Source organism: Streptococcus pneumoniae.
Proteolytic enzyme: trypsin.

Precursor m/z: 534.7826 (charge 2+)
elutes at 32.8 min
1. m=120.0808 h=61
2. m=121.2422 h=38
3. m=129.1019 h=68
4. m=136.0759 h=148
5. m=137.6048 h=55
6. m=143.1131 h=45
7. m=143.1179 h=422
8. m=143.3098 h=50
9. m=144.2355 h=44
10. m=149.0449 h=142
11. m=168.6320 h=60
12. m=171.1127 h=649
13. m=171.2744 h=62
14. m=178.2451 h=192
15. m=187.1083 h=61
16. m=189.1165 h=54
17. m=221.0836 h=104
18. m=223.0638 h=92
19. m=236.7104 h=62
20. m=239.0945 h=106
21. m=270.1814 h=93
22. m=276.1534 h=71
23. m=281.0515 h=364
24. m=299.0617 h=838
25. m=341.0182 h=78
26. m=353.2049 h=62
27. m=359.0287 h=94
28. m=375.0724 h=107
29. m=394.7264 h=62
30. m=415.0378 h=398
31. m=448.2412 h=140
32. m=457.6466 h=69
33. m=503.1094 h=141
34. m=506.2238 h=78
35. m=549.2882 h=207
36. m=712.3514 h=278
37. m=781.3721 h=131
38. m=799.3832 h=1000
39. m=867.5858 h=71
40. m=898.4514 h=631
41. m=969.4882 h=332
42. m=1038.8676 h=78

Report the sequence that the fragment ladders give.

Precursor: m/z 534.7826; charge: 2+; neutral mass: 1067.551 Da.

y fragments, read from the C-terminus, starting with one water and one proton (19.018):
y2 276.1534: +257.1356 = a gap that could be A + W, or E + K, or R + T
y4 448.2412: +172.0878 = a gap that could be A + T
y5 549.2882: +101.0470 = T
y6 712.3514: +163.0632 = Y
y7 799.3832: +87.0318 = S
y8 898.4514: +99.0682 = V
y9 969.4882: +71.0368 = A
Going from the last y ion to the whole peptide (MH+): 99.07 = V

b ladder from the N-terminus, baseline proton = 1.007:
b2 171.1127: +170.1054 = a gap that could be A + V, or G + L/I
b3 270.1814: +99.0687 = V

Putting the steps together: VAVSYT[172.0878][257.1356]. This is not a full sequence.

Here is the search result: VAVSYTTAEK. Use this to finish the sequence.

172.0878 = TA (calculated 172.085)
257.1356 = EK (calculated 257.138)
Calculated mass 1067.550 Da; observed 1067.551 Da.

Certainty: 99%
What each peak is: y(1)-H2O at 129.1019 | immonium Y at 136.0759 | a(2) at 143.1179 | b(2) at 171.1127 | internal VS at 187.1083 | b(3) at 270.1814 | y(2) at 276.1534 | y(4) at 448.2412 | y(5) at 549.2882 | y(6) at 712.3514 | y(7)-H2O at 781.3721 | y(7) at 799.3832 | y(8) at 898.4514 | y(9) at 969.4882